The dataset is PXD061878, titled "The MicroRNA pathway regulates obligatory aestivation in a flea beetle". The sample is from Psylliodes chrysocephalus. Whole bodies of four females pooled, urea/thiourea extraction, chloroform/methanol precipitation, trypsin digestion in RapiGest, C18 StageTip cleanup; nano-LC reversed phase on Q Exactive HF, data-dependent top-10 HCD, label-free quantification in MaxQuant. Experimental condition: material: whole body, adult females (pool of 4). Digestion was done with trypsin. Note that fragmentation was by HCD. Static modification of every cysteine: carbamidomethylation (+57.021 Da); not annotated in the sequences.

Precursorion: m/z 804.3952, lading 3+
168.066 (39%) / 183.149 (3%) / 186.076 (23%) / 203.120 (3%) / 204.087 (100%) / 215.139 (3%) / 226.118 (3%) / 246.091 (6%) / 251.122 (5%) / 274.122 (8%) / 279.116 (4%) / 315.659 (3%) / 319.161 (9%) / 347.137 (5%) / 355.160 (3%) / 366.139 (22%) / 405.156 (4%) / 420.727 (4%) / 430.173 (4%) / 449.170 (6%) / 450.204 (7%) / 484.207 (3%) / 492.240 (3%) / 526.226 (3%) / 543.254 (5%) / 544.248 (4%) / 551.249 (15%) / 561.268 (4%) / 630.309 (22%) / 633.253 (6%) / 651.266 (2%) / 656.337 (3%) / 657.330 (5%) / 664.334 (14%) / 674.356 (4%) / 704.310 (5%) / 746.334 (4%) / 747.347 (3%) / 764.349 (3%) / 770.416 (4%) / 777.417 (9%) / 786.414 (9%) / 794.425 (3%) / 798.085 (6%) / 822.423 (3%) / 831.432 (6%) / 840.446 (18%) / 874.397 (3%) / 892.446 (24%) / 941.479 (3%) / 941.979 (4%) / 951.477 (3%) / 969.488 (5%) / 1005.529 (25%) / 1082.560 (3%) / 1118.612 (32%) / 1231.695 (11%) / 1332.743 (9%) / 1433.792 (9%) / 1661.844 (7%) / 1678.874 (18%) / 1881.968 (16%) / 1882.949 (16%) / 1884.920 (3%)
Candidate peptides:
  MNTTILLDIITMGDK with an N-glycan of about 730 Da, composition not settled, taking the precursor as the M+2 isotope peak (prob. 90%)
Observed mass: 2410.164 Da
Fragment ions:
319.161  y(3)+ +GDK
450.204  y(4)+ +M
551.249  y(5)+ +T
664.334  y(6)+ +I
777.417  y(7)+ +I
892.446  y(8)+ +D
1005.529  y(9)+ +L
1118.612  y(10)+ +L
1231.695  y(11)+ +I
1332.743  y(12)+ +T
1433.792  y(13)+ +T
246.091  b(2)+ +MN
347.137  b(3)+ +T
561.268  b(5)+ +TI
674.356  b(6)+ +L
430.173  b(4)-H2O+
543.254  b(5)-H2O+
544.248  b(5)-NH3+
656.337  b(6)-H2O+
657.330  b(6)-NH3+
770.416  b(7)-NH3+
168.066  oxonium HexNAc-2H2O
186.076  oxonium HexNAc-H2O
204.087  oxonium HexNAc
366.139  oxonium HexHexNAc
941.479  Y1++
1678.874  Y0+
1881.968  Y1+
215.139  internal-TI
941.979  Y1++ isotope